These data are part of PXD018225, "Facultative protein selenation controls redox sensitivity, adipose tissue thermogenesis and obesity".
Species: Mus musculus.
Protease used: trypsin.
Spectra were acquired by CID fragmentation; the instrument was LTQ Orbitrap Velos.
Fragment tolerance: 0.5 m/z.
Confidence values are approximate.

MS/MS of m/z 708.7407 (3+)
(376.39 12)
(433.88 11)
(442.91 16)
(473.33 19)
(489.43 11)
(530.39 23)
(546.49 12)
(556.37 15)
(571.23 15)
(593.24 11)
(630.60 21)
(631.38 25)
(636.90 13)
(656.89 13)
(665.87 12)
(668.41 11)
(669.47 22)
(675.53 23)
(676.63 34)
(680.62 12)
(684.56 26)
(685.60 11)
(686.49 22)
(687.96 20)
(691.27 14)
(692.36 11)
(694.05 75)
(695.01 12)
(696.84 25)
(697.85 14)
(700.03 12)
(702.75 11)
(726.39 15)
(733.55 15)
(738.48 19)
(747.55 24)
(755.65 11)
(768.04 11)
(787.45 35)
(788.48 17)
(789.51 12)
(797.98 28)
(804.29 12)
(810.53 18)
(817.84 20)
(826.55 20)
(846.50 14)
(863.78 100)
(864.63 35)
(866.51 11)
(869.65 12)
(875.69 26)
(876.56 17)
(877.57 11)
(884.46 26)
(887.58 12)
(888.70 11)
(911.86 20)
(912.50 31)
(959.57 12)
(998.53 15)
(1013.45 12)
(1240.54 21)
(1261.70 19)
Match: [TMT6plex]-VDIETPNLEGT[Dehydrated]LTGPK[TMT6plex]
Est. probability: 60%
Not ruled out: [TMT6plex]-VDIETPNLEGTLT[Dehydrated]GPK[TMT6plex] (confidence 10%); something else (confidence 30%)
Precursor neutral mass: 2123.200 Da
Assigned peaks under the best match:
ion	m/z
y1	376.39
y7++ or b6++	442.91
y2	473.33
y3	530.39
b8++	556.37
y4	631.38
b4-H2O	668.41
y11++	669.47
b4	686.49
b12++	747.55
b5	787.45
b5 iso1	788.48
b13++	797.98
b14++	826.55
y7 or b6	884.46
b7	998.53
y8	1013.45
b9 or y10	1240.54